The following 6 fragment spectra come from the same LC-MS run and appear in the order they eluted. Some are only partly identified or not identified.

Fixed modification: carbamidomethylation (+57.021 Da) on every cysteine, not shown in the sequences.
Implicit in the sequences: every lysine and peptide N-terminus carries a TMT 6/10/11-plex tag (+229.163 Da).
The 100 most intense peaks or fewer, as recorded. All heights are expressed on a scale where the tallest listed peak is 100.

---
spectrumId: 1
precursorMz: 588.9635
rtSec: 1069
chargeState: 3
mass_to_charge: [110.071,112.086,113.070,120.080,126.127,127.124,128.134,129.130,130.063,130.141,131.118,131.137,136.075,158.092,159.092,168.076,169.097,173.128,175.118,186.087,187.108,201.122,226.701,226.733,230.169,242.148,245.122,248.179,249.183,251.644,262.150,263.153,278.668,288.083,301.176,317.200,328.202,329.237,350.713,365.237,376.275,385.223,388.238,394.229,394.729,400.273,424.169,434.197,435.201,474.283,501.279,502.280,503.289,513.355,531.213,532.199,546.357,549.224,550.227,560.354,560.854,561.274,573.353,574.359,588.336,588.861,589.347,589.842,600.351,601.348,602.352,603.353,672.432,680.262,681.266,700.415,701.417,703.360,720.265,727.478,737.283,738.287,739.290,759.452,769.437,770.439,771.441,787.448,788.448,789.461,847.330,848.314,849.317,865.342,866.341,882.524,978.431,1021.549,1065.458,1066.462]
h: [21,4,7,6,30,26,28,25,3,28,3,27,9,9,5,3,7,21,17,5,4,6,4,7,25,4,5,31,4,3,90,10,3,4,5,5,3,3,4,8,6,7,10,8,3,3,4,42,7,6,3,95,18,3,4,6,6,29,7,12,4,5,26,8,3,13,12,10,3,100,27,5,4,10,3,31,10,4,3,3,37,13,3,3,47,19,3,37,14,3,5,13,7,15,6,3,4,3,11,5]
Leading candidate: SANVVSIQGMN[+0.9840]GDSR (99%)
Cleavages seen: 13 of 14 | Order taken from the database: G12-D13
Fragment ions: 112.09 is R-17 immonium; 126.13 is tag reporter; 127.12 is tag reporter; 128.13 is tag reporter; 129.13 is tag reporter; 130.14 is tag reporter; 131.14 is tag reporter; 158.09 is y1-17; 169.10 is internal VS-18; 173.13 is internal SI-28; 175.12 is y1; 186.09 is internal AN; 187.11 is internal VS; 201.12 is internal SI; 230.17 is intact tag; 242.15 is internal IQ; 245.12 is y2-17; 262.15 is y2; 263.15 is y2 isotope; 288.08 is internal N[+0.9840]GD; 317.20 is b1; 388.24 is b2; 424.17 is y8-18^2; 434.20 is y4; 435.20 is y4 isotope; 474.28 is a3; 502.28 is b3; 503.29 is b3 isotope; 531.21 is y5-18; 532.20 is y5-17; 549.22 is y5; 550.23 is y5 isotope; 573.35 is a4; 574.36 is a4 isotope; 601.35 is b4; 602.35 is b4 isotope; 603.35 is b4 2nd isotope; 680.26 is y6; 681.27 is y6 isotope; 700.42 is b5; 701.42 is b5 isotope; 720.27 is y7-17; 737.28 is y7; 738.29 is y7 isotope; 739.29 is y7 2nd isotope; 759.45 is a6; 769.44 is b6-18; 770.44 is b6-18 isotope; 771.44 is b6-18 2nd isotope; 787.45 is b6; 788.45 is b6 isotope; 789.46 is b6 2nd isotope; 847.33 is y8-18; 848.31 is y8-17; 849.32 is y8-17 isotope; 865.34 is y8; 866.34 is y8 isotope; 882.52 is b7-18; 978.43 is y9; 1065.46 is y10; 1066.46 is y10 isotope

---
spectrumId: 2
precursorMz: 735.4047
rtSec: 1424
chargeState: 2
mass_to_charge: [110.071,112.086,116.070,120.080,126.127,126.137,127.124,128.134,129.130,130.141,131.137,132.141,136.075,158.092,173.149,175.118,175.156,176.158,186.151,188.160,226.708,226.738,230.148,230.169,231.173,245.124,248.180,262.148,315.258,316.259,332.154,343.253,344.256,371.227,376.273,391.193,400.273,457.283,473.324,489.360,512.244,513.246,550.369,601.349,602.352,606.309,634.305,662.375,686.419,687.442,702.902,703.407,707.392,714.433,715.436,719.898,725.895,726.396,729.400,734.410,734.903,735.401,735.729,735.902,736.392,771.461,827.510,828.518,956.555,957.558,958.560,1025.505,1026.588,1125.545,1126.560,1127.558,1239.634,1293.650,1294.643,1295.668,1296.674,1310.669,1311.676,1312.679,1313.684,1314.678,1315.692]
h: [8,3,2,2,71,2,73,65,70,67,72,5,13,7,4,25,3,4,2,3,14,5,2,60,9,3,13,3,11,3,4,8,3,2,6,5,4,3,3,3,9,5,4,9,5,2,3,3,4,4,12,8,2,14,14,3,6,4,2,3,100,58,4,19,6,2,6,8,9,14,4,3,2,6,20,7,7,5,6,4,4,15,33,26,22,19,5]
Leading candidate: LGGGSLIEYSSR as its M+2 isotope (99%)
Cleavages seen: 9 of 11 | Order taken from the database: G4-S5, Y9-S10
Fragment ions: 112.09 is R-17 immonium; 126.13 is tag reporter; 127.12 is tag reporter; 128.13 is tag reporter; 129.13 is tag reporter; 130.14 is tag reporter; 131.14 is tag reporter; 132.14 is tag reporter isotope; 136.08 is Y immonium; 158.09 is y1-17; 175.12 is y1; 230.17 is intact tag; 231.17 is intact tag isotope; 245.12 is y2-17; 262.15 is y2; 315.26 is a1; 316.26 is a1 isotope; 332.15 is y3-17; 343.25 is b1; 344.26 is b1 isotope; 371.23 is internal GSLI; 400.27 is b2; 457.28 is b3; 512.24 is y4; 513.25 is y4 isotope; 601.35 is b5; 602.35 is b5 isotope; 714.43 is b6; 715.44 is b6 isotope; 725.90 is precursor-17^2; 726.40 is precursor-17^2 isotope; 827.51 is b7; 828.52 is b7 isotope; 956.56 is b8; 957.56 is b8 isotope; 958.56 is b8 2nd isotope; 1125.55 is y11; 1126.56 is y11 isotope; 1127.56 is y11 2nd isotope

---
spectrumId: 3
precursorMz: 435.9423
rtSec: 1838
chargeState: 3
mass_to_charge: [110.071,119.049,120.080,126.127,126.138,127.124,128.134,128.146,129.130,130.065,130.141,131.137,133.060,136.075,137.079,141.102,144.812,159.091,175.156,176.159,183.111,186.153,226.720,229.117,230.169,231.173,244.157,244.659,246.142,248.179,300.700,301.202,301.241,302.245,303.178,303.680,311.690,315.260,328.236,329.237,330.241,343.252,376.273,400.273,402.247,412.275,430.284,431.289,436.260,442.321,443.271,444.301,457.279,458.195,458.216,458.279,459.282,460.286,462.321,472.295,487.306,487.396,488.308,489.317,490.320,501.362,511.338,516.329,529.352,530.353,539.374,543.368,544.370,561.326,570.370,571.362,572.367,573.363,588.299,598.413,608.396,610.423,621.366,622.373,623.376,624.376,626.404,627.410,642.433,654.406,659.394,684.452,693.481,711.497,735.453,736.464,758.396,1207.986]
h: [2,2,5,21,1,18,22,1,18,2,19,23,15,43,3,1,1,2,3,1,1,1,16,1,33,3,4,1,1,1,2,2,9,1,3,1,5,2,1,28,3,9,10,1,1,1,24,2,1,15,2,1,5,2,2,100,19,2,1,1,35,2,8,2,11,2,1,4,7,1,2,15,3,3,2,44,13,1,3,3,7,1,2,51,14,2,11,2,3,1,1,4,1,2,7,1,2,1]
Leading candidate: VELLYT[-18.0106]K (80%); VEILYT[-18.0106]K (5%)
Mass alone cannot separate the I and L versions.
Fragment ions for the first candidate: 126.13 is tag reporter; 127.12 is tag reporter; 128.13 is tag reporter; 129.13 is tag reporter; 130.14 is tag reporter; 131.14 is tag reporter; 136.08 is Y immonium; 137.08 is Y immonium isotope; 230.17 is intact tag; 231.17 is intact tag isotope; 301.24 is a1; 302.25 is a1 isotope; 303.18 is y3-17^2; 303.68 is y3-17^2 isotope; 311.69 is y3^2; 329.24 is b1; 330.24 is b1 isotope; 376.27 is y1; 430.28 is a2; 431.29 is a2 isotope; 458.28 is b2; 459.28 is b2 isotope; 460.29 is b2 2nd isotope; 543.37 is a3; 544.37 is a3 isotope; 571.36 is b3; 572.37 is b3 isotope; 573.36 is b3 2nd isotope; 622.37 is y3; 623.38 is y3 isotope; 624.38 is y3 2nd isotope; 684.45 is b4; 735.45 is y4; 736.46 is y4 isotope

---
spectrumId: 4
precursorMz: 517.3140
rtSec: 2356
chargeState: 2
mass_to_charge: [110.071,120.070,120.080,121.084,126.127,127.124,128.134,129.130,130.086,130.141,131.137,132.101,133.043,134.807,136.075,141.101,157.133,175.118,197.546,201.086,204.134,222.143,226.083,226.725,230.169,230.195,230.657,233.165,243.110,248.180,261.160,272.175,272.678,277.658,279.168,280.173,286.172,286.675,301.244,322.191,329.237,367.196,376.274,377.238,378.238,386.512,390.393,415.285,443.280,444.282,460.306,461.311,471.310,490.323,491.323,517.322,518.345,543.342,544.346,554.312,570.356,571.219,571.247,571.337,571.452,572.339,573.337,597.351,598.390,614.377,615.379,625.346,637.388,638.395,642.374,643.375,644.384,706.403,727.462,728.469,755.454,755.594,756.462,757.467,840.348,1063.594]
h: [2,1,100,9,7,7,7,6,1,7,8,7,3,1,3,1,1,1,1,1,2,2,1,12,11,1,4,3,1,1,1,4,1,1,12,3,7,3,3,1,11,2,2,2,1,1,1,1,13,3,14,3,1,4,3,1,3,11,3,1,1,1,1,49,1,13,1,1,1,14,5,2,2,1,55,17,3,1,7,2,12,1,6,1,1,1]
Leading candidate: VNQAIFL (99%)
Cleavages seen: 6 of 6 | Termini: one end was not made by the enzyme | Order taken from the database: none
Fragment ions: 120.08 is F immonium; 121.08 is F immonium isotope; 126.13 is tag reporter; 127.12 is tag reporter; 128.13 is tag reporter; 129.13 is tag reporter; 130.14 is tag reporter; 131.14 is tag reporter; 132.10 is y1; 230.17 is intact tag; 243.11 is internal NQ; 261.16 is y2-18; 279.17 is y2; 280.17 is y2 isotope; 301.24 is a1; 329.24 is b1; 415.29 is a2; 443.28 is b2; 444.28 is b2 isotope; 543.34 is a3; 544.35 is a3 isotope; 554.31 is b3-17; 571.34 is b3; 572.34 is b3 isotope; 573.34 is b3 2nd isotope; 614.38 is a4; 615.38 is a4 isotope; 625.35 is b4-17; 642.37 is b4; 643.38 is b4 isotope; 644.38 is b4 2nd isotope; 727.46 is a5; 728.47 is a5 isotope; 755.45 is b5; 756.46 is b5 isotope; 757.47 is b5 2nd isotope

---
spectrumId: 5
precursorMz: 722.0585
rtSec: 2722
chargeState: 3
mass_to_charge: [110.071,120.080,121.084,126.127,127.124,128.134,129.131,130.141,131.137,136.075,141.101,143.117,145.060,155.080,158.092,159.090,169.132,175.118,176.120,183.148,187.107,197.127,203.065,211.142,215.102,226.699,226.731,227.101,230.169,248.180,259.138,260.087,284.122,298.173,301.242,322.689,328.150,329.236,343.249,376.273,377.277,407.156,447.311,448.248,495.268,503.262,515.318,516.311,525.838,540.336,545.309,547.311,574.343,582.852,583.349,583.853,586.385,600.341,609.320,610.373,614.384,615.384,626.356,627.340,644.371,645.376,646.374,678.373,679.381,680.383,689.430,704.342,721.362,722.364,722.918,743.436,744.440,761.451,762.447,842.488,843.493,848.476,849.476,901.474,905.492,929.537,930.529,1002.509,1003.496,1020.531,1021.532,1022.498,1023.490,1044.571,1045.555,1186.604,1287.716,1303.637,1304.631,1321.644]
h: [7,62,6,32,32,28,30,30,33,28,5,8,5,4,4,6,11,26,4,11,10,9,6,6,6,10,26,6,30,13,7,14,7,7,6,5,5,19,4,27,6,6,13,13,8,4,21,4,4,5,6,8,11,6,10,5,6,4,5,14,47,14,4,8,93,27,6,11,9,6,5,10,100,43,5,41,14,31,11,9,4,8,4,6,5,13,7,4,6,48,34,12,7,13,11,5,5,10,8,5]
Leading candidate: VWVFSGDVDSVVPVTATR as its M+1 isotope (99%)
Cleavages seen: 15 of 17 | Order taken from the database: T15-T17
Fragment ions: 120.08 is F immonium; 121.08 is F immonium isotope; 126.13 is tag reporter; 127.12 is tag reporter; 128.13 is tag reporter; 129.13 is tag reporter; 130.14 is tag reporter; 131.14 is tag reporter; 145.06 is internal SG; 158.09 is y1-17; 159.09 is W immonium; 169.13 is internal VP-28; 175.12 is y1; 176.12 is y1 isotope; 187.11 is internal SV; 197.13 is internal VP; 203.07 is internal DS; 215.10 is internal DV; 230.17 is intact tag; 259.14 is y2-17; 260.09 is internal SGD; 298.17 is internal PVT; 301.24 is a1; 322.69 is y6^2; 329.24 is b1; 407.16 is internal FSGD; 448.25 is y4; 515.32 is b2; 547.31 is y5; 586.39 is a3; 614.38 is b3; 615.38 is b3 isotope; 626.36 is y6-18; 627.34 is y6-17; 644.37 is y6; 645.38 is y6 isotope; 646.37 is y6 2nd isotope; 743.44 is y7; 744.44 is y7 isotope; 761.45 is b4; 762.45 is b4 isotope; 848.48 is b5; 849.48 is b5 isotope; 905.49 is b6; 929.54 is y9; 930.53 is y9 isotope; 1002.51 is b7-18; 1003.50 is b7-18 isotope; 1020.53 is b7; 1021.53 is b7 isotope; 1044.57 is y10; 1303.64 is b10-18; 1304.63 is b10-18 isotope; 1321.64 is b10

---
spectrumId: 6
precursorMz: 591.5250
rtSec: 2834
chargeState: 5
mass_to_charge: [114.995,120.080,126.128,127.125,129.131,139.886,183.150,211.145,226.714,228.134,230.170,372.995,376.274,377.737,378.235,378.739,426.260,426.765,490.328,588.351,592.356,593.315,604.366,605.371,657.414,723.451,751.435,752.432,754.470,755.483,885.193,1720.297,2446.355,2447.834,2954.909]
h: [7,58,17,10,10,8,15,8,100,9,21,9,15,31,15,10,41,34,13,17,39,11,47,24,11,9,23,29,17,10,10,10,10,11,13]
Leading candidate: LFNFPSTETNDGPIVQLPPPTT[-18.0106]K (15%); LFNFPSTETNDGPIVQLPPPT[-18.0106]TK (10%); IFNFPSTETNDGPIVQLPPPT[-18.0106]TK (10%)
Fragment ions for the first candidate: 120.08 is F immonium; 126.13 is tag reporter; 127.13 is tag reporter; 129.13 is tag reporter; 183.15 is internal PI-28; 211.15 is internal PI; 228.13 is internal VQ; 230.17 is intact tag; 376.27 is y1; 377.74 is y5^2; 378.24 is y5^2 isotope; 378.74 is y5^2 2nd isotope; 426.26 is y6^2; 426.77 is y6^2 isotope; 490.33 is b2; 604.37 is b3; 605.37 is b3 isotope; 657.41 is y4; 751.44 is b4; 754.47 is y5; 755.48 is y5 isotope

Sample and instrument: The sample material stems from Arabidopsis thaliana. Conditions of this sample: material: whole seedlings. Enzyme used for proteolysis: trypsin. The fragmentation method was HCD, and the measurements were made on Q Exactive.